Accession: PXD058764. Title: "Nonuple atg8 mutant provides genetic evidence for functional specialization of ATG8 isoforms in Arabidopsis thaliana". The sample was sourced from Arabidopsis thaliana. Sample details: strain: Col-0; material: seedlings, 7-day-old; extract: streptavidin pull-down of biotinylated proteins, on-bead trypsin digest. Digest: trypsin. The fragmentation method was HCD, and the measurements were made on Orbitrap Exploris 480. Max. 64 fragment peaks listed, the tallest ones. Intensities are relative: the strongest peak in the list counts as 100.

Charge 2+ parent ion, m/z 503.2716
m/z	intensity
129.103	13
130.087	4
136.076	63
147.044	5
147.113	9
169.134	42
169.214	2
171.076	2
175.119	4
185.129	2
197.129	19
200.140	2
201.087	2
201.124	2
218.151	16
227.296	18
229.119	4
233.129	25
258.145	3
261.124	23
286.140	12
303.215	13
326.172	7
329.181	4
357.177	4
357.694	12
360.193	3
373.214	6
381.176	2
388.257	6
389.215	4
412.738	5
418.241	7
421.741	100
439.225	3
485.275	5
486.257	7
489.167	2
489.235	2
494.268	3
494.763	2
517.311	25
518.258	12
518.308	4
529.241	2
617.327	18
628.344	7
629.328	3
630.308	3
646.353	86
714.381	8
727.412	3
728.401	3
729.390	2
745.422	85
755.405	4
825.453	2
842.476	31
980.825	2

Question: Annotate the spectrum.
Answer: 147.11: y1 | 303.22: y2 | 418.24: y3 | 517.31: y4 | 646.35: y5 | 745.42: y6 | 373.21: y6++ | 842.48: y7 | 421.74: y7++ | 261.12: b2 | 360.19: b3 | 489.24: b4 | 129.10: y1-H2O | 130.09: y1-NH3 | 628.34: y5-H2O | 629.33: y5-NH3 | 727.41: y6-H2O | 728.40: y6-NH3 | 825.45: y7-NH3 | 412.74: y7-H2O++ | 233.13: a2 | 494.27: precursor-H2O++ | 494.76: precursor-NH3++ | 169.13: int(PV-CO) | 197.13: int(PV) | 201.12: int(VE-CO) | 229.12: int(VE) | 326.17: int(PVE) | 136.08: immonium Y

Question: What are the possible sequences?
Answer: YPVEVDRK
Confidence in the match: 99%

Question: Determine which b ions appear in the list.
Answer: b2, b3 and b4.

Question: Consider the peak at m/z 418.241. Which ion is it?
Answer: m/z 418.241 corresponds to y3, i.e. the last 3 residues (DRK), charge 1+.

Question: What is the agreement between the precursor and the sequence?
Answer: The m/z should be 503.2718 in theory, so the error is -0.4 ppm.

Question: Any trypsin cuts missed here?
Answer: After R7; 1 in total.